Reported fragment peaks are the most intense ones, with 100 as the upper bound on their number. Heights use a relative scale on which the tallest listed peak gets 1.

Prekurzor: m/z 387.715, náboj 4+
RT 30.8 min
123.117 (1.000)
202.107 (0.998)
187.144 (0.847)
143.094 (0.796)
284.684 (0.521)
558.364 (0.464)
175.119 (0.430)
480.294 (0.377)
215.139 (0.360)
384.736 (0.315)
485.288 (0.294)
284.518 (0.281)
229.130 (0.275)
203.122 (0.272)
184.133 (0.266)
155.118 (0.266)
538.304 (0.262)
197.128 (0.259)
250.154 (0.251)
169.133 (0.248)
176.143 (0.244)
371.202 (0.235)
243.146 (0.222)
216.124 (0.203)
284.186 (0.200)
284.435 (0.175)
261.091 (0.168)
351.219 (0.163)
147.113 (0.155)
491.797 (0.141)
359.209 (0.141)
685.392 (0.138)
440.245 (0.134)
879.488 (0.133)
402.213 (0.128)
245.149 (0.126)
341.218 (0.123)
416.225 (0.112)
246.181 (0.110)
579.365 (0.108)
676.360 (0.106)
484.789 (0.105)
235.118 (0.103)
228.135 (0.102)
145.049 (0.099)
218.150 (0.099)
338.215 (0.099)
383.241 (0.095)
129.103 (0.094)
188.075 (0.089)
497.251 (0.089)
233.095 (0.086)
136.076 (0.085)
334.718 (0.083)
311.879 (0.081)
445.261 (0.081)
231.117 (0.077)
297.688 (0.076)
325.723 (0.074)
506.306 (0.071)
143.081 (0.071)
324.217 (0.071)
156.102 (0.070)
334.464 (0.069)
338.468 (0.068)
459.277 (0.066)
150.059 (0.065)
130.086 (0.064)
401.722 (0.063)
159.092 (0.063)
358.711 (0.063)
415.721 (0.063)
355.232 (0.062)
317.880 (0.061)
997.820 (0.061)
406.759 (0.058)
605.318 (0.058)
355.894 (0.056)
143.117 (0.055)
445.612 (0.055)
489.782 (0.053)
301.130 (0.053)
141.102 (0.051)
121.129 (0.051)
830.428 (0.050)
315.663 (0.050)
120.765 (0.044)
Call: VMELPVYHVPHVK
Match confidence: 0.90
PTMs: none; Theoretical neutral mass: 1546.8330 Da; Explained intensity: 14%; From protein: Fe(2+) transporter FeoB (feoB, Q8XED4); Protein positions: 486-498; Organism: Escherichia coli; Neutral mass: 1546.831 Da; Peptide ends: one end was not made by the enzyme
Peak annotations:
m/z 147.113: y(1)
m/z 246.181: y(2)
m/z 383.241: y(3)
m/z 480.294: y(4)
m/z 579.365: y(5)
m/z 358.711: y(6)^2
m/z 879.488: y(7)
m/z 440.245: y(7)^2
m/z 489.782: y(8)^2
m/z 538.304: y(9)^2
m/z 359.209: y(9)^3
m/z 231.117: b(2)
m/z 129.103: y(1)-18
m/z 130.086: y(1)-17
m/z 203.122: a(2)
m/z 136.076: imm. Y

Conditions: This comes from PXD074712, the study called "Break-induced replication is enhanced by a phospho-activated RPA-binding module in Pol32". Species listed for the study: Escherichia coli and Saccharomyces cerevisiae. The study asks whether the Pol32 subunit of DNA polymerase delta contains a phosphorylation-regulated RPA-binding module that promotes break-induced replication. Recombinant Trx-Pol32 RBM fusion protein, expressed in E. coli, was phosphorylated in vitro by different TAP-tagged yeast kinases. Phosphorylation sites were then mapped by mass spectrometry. The sample: material: recombinant Trx-Pol32 RBM (aa 248-264) fusion protein expressed in E. coli; treatment: in vitro kinase reaction with TAP-tagged Cdc5. The proteins underwent trypsin digestion. The fragmentation method was HCD, and the measurements were made on Orbitrap Exploris 480.